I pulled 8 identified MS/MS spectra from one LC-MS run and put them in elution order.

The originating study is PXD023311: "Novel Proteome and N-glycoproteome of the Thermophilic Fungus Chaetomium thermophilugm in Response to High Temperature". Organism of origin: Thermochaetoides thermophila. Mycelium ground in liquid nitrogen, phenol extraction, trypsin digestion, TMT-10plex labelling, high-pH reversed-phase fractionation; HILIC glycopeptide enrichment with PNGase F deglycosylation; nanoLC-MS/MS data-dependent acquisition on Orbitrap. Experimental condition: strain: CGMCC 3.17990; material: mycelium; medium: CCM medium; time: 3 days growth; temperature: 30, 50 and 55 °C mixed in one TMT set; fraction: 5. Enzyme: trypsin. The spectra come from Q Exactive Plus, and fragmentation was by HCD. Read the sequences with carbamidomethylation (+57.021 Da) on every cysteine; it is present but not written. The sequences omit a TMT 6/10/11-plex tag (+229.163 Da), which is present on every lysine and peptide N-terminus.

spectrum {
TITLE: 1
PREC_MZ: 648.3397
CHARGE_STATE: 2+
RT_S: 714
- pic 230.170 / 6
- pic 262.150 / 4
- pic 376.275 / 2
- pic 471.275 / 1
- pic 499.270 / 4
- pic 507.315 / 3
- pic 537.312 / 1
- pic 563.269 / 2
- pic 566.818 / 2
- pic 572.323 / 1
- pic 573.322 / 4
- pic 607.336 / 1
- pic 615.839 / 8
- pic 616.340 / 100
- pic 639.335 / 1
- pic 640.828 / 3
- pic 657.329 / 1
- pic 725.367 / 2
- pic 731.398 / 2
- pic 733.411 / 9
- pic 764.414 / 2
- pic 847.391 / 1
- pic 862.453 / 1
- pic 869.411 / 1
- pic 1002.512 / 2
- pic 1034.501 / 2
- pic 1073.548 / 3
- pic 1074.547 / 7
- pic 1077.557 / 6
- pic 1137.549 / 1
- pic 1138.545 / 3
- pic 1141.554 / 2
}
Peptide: GM[+15.9949]EPEMK
Chance of being right: 0.90
Not ruled out: none found
Explained intensity: 69%
Ion assignments:
230.170 → tag ion
376.275 → y1
499.270 → b3-CH4SO
507.315 → y2
563.269 → b3
616.340 → p-CH4SO^2
639.335 → p-H2O^2
725.367 → b5-CH4SO
733.411 → y4
862.453 → y5

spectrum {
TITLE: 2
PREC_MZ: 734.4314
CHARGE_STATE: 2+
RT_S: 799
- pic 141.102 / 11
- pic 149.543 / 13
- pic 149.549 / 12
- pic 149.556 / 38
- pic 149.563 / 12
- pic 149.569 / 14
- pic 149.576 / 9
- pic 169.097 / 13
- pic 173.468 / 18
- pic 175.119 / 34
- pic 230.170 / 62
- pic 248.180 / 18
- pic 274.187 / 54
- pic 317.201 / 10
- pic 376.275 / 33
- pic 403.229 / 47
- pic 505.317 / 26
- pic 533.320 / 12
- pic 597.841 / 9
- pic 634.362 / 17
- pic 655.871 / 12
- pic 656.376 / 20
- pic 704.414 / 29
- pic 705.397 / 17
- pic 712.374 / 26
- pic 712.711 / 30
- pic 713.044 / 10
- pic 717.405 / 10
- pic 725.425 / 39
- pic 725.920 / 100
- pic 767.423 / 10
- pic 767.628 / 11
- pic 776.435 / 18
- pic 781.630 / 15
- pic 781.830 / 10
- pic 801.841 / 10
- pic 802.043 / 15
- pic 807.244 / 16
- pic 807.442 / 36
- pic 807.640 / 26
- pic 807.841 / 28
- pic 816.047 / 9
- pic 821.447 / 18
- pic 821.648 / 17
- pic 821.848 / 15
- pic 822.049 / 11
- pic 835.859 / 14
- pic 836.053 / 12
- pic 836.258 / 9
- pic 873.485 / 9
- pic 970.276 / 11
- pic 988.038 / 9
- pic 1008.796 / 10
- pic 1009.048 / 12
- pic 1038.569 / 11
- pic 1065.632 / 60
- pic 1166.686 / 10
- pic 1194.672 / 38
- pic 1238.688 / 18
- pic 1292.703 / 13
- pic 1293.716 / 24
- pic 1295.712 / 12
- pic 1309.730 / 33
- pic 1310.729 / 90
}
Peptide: SLYKDEVR
Chance of being right: 0.98
Not ruled out: none found
Explained intensity: 34%
Ion assignments:
175.119 → y1
230.170 → tag ion
274.187 → y2
317.201 → b1
403.229 → y3
533.320 → b5^2
597.841 → b6^2
725.425 → p-H2O^2
725.920 → p-NH3^2
1038.569 → y6
1065.632 → b5
1166.686 → a6
1194.672 → b6

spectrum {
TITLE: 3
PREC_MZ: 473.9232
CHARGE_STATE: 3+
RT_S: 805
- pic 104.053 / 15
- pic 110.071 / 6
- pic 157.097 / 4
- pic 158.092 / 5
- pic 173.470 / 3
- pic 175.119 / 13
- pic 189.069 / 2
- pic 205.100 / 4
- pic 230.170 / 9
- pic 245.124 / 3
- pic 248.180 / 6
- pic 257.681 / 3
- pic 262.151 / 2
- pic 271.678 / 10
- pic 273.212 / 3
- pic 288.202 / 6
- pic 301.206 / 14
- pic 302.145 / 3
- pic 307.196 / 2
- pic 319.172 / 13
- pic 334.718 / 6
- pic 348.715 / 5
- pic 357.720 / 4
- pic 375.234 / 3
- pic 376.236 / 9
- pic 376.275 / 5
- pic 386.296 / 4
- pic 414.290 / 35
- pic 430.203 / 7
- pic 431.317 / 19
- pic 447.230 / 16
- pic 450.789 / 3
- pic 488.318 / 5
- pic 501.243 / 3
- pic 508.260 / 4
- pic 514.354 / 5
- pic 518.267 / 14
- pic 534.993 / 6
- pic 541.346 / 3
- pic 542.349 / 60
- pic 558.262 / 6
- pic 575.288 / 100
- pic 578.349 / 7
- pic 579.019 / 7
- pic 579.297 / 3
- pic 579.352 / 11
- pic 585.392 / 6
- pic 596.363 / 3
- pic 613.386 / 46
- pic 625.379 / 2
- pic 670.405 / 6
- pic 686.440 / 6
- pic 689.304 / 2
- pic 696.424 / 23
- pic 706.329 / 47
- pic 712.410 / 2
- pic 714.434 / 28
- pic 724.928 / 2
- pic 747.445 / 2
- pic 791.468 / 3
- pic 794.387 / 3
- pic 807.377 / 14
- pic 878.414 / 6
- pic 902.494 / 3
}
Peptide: ALQATMGAQGSR
Chance of being right: 0.99
Not ruled out: none found
Explained intensity: 76%
Ion assignments:
104.053 → imm. M
158.092 → y1-NH3
175.119 → y1
189.069 → MG internal
230.170 → tag ion
245.124 → y2-NH3
262.151 → y2
273.212 → a1
301.206 → b1
302.145 → y3-NH3
319.172 → y3
386.296 → a2
414.290 → b2
430.203 → y4-NH3
447.230 → y4
501.243 → y5-NH3
514.354 → a3
518.267 → y5
542.349 → b3
558.262 → y6-NH3
575.288 → y6
585.392 → a4
596.363 → b4-NH3
613.386 → b4
686.440 → a5
689.304 → y7-NH3
696.424 → b5-H2O
706.329 → y7
714.434 → b5
807.377 → y8
878.414 → y9
902.494 → b7

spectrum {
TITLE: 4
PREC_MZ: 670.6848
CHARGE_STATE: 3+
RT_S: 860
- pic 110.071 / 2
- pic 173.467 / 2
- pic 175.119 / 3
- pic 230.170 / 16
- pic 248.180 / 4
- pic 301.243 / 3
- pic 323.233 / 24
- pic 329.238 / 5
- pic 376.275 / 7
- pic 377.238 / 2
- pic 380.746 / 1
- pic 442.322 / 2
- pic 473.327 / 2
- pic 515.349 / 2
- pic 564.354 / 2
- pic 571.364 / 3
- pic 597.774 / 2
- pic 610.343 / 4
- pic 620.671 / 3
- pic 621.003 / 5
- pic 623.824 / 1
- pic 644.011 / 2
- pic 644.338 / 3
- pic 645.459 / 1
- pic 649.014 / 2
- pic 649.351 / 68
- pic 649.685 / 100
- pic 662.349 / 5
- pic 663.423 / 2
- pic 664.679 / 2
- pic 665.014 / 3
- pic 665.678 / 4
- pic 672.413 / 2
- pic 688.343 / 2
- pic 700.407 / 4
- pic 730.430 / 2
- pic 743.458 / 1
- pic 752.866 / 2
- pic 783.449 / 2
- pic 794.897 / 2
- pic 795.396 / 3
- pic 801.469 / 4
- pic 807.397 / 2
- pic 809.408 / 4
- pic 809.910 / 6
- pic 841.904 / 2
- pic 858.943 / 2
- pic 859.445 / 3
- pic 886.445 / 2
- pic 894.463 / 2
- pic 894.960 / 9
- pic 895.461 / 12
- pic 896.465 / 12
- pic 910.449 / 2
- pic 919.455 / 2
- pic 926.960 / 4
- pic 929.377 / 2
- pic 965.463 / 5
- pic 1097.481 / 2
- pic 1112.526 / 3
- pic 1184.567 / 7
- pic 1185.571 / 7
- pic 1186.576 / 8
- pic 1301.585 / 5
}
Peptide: VIEEM[+15.9949]CNEDIRK
Chance of being right: 0.90
Not ruled out: none found
Explained intensity: 61%
Ion assignments:
230.170 → tag ion
301.243 → a1
323.233 → y3^2
329.238 → b1
376.275 → y1
380.746 → y4^2
442.322 → b2
515.349 → y2-NH3
571.364 → b3
645.459 → y3
649.351 → p-CH4SO^3
649.685 → p-CH4SO^3 iso1
664.679 → p-H2O^3
665.014 → p-NH3^3
672.413 → a4
700.407 → b4
743.458 → y4-NH3
1301.585 → b9-CH4SO

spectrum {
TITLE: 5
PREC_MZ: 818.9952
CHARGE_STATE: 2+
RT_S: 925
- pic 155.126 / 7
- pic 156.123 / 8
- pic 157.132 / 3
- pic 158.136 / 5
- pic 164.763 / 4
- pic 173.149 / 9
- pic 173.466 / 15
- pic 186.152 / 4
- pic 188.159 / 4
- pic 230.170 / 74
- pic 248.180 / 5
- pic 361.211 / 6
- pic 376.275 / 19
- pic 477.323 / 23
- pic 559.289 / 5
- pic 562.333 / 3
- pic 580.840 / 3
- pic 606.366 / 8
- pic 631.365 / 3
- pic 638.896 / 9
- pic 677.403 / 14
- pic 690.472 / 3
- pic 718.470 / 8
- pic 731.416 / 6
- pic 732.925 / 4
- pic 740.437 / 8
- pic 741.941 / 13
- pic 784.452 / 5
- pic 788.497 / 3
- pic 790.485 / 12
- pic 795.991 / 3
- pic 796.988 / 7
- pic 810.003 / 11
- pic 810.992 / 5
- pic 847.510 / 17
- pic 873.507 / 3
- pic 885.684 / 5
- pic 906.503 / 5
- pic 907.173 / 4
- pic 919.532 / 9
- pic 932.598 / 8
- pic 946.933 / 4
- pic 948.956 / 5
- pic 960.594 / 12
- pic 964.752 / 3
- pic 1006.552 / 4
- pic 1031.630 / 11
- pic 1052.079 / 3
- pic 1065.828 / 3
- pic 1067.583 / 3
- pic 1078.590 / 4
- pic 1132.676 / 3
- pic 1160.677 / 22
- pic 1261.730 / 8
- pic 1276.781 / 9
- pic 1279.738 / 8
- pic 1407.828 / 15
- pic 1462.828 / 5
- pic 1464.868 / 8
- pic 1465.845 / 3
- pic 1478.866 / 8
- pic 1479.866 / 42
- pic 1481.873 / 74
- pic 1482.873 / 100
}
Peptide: MKEIAETK
Chance of being right: 0.99
Not ruled out: none found
Explained intensity: 39%
Ion assignments:
230.170 → tag ion
361.211 → b1
376.275 → y1
477.323 → y2
580.840 → b6^2
606.366 → y3
631.365 → b7^2
638.896 → y7^2
677.403 → y4
690.472 → a2
718.470 → b2
790.485 → y5
847.510 → b3
919.532 → y6
932.598 → a4
960.594 → b4
1031.630 → b5
1132.676 → a6
1160.677 → b6
1261.730 → b7
1276.781 → y7

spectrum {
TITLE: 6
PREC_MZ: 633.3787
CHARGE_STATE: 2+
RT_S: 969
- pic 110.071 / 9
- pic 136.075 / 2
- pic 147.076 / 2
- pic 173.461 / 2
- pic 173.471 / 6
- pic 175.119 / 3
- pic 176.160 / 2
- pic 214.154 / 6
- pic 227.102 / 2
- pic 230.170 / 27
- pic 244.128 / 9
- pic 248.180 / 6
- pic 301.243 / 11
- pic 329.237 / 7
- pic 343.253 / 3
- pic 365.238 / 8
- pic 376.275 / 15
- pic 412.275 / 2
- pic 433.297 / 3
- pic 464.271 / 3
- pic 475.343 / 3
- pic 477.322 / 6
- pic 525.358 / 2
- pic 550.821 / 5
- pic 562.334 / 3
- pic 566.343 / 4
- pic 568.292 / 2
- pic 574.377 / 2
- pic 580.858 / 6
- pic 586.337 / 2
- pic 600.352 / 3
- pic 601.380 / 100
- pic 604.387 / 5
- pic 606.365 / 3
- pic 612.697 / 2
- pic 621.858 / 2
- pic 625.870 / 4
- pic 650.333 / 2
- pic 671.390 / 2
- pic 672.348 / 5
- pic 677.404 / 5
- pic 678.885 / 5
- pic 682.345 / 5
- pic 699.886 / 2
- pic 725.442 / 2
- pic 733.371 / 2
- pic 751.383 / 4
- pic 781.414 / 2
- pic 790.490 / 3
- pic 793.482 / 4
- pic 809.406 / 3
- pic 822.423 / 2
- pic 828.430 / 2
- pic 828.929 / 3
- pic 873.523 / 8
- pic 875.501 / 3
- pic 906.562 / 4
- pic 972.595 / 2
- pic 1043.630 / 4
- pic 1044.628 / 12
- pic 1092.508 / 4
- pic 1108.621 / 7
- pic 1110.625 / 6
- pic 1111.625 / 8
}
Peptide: VM[+15.9949]LAETK
Chance of being right: 0.90
Not ruled out: none found
Explained intensity: 48%
Ion assignments:
230.170 → tag ion
301.243 → a1
329.237 → b1
376.275 → y1
412.275 → b2-CH4SO
477.322 → y2
525.358 → b3-CH4SO
601.380 → p-CH4SO^2
606.365 → y3
677.404 → y4
725.442 → b5-CH4SO
790.490 → y5
873.523 → y6-CH4SO

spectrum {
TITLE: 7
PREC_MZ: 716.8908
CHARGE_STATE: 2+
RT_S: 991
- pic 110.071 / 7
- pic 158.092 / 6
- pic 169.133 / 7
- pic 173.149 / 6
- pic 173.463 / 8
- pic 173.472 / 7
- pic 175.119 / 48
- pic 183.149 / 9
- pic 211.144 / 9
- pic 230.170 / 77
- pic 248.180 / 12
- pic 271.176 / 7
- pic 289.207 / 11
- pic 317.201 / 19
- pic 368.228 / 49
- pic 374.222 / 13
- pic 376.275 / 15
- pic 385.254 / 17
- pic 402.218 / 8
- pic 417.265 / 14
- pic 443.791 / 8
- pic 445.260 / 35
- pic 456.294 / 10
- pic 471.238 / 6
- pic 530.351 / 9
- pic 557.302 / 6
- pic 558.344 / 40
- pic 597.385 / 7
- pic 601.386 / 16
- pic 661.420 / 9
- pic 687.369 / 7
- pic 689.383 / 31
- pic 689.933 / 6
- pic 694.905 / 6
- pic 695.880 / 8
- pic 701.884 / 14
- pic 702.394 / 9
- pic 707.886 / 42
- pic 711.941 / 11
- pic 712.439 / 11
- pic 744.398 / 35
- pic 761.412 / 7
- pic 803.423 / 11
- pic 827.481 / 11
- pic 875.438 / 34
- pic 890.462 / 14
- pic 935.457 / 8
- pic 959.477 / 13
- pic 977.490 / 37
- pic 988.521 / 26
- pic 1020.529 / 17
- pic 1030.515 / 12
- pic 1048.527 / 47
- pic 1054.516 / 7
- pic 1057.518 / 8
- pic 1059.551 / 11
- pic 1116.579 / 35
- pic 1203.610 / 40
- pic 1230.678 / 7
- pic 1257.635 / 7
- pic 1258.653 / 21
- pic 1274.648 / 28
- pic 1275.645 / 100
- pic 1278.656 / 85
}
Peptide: SGALMGGSSAPLR
Chance of being right: 0.99
Not ruled out: none found
Explained intensity: 60%
Ion assignments:
158.092 → y1-NH3
175.119 → y1
183.149 → PL-CO internal
211.144 → PL internal
230.170 → tag ion
271.176 → y2-NH3
289.207 → a1
317.201 → b1
368.228 → y3-NH3
374.222 → b2
385.254 → y3
417.265 → a3
445.260 → b3
456.294 → y4
530.351 → a4
558.344 → b4
689.383 → b5
707.886 → p-H2O^2
744.398 → y8
803.423 → b7
875.438 → y9
890.462 → b8
959.477 → b9-H2O
977.490 → b9
988.521 → y10
1020.529 → a10
1030.515 → b10-H2O
1048.527 → b10
1059.551 → y11
1116.579 → y12
1258.653 → b12

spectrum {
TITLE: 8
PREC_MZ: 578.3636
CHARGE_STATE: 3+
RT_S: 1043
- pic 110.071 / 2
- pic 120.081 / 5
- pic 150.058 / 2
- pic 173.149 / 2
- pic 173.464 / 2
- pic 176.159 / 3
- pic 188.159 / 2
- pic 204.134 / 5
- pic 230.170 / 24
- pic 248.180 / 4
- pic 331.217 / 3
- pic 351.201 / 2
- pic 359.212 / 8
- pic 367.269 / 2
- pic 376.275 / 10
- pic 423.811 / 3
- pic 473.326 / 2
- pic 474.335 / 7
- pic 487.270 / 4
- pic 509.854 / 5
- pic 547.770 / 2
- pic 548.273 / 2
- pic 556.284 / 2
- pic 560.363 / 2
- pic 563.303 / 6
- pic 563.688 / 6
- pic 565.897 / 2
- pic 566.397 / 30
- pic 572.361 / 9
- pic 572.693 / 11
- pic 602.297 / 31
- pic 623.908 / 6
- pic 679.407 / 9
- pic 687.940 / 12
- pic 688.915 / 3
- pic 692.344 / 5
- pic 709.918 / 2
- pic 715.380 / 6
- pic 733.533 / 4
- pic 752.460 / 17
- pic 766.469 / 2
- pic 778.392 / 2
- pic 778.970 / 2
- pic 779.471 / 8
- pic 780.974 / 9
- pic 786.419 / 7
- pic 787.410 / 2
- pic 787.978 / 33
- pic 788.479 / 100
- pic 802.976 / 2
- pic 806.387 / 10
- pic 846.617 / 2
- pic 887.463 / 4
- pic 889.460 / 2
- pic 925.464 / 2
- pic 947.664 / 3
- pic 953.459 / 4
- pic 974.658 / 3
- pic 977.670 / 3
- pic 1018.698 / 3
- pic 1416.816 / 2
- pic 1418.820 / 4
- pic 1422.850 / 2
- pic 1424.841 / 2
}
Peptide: EQDLATLKK
Chance of being right: 0.99
Not ruled out: none found
Explained intensity: 42%
Ion assignments:
230.170 → tag ion
331.217 → a1
359.212 → b1
367.269 → y2^2
376.275 → y1
423.811 → y3^2
474.335 → y4^2
487.270 → b2
509.854 → y5^2
566.397 → y6^2
572.361 → p-H2O^3
572.693 → p-NH3^3
602.297 → b3
623.908 → y7^2
679.407 → b8^2
687.940 → y8^2
715.380 → b4
733.533 → y2
786.419 → b5
846.617 → y3
887.463 → b6
947.664 → y4
1018.698 → y5